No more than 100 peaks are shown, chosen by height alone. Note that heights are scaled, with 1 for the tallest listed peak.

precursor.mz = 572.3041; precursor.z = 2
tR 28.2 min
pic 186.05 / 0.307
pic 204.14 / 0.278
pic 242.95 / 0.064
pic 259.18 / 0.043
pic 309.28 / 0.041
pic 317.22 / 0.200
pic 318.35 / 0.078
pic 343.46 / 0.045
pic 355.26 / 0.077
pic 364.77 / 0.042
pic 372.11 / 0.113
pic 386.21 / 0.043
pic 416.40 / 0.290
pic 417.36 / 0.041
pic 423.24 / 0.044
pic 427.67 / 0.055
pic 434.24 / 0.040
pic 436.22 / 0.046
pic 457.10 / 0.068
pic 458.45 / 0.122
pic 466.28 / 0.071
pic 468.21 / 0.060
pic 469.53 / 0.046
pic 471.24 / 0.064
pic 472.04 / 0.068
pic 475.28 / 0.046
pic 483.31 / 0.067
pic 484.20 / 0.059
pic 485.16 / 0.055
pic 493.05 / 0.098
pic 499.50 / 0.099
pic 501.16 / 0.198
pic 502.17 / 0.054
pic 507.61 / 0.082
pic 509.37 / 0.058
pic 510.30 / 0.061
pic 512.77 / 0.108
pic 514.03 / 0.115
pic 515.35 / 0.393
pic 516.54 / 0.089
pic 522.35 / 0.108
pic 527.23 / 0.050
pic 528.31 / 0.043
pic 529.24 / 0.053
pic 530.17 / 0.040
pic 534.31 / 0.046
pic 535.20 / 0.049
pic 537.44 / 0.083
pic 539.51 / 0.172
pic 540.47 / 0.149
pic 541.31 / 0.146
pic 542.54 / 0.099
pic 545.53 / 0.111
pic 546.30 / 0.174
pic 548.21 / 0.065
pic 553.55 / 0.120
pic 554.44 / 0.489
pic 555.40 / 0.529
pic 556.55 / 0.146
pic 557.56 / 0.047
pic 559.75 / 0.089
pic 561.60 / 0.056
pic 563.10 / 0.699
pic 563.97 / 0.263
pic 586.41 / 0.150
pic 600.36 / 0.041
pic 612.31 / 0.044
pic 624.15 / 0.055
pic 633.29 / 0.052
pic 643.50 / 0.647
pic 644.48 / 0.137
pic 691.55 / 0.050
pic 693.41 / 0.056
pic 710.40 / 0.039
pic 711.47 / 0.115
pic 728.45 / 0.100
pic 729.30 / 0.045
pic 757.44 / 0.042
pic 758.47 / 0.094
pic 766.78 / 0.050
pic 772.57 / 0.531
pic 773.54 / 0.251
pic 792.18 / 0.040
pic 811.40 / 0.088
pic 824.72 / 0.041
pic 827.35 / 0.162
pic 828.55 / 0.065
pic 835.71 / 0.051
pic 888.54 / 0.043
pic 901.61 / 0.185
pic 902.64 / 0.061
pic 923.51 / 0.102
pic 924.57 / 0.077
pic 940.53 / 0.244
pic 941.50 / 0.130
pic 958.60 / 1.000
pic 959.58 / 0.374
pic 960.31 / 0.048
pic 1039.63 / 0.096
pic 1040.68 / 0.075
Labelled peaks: 204.14 [y2]; 317.22 [y3]; 416.40 [y4]; 515.35 [y5]; 586.41 [y6]; 643.50 [y7]; 772.57 [y8]; 901.61 [y9]; 958.60 [y10]; 186.05 [b2]; 372.11 [b4]; 501.16 [b5]; 728.45 [b8]; 827.35 [b9]; 940.53 [b10]; 612.31 [b7-NH3]; 710.40 [b8-H2O]; 923.51 [b10-NH3]; 563.10 [prec-H2O²⁺]; 417.36 [y4 13C]; 502.17 [b5 13C]; 516.54 [y5 13C]; 644.48 [y7 13C]; 729.30 [b8 13C]; 773.54 [y8 13C]; 828.55 [b9 13C]; 902.64 [y9 13C]; 924.57 [b10-NH3 13C]; 959.58 [y10 13C]
Best match: NAGEEGAVVIGK
Estimated probability: 99%
Modified residues: none
Formula: C48H82N14O18
Calculated mass: 1142.5932 Da
Error: +0.4 ppm
Cleavages seen: 9 of 11
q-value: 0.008
Observed mass: 1142.594 Da

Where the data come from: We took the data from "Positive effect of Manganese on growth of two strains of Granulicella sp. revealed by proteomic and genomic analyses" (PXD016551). Sample species: Granulicella sp. Experimental condition: strain: 5B5; genome: CP046444; material: cells (cytosolic protein extract); time: day 4 of growth; medium: PSYL5 medium. Enzymatic digestion was performed using trypsin. The spectra come from LTQ Orbitrap Velos, and fragmentation was by CID. Low-resolution MS/MS; allow 0.5 m/z on fragment masses.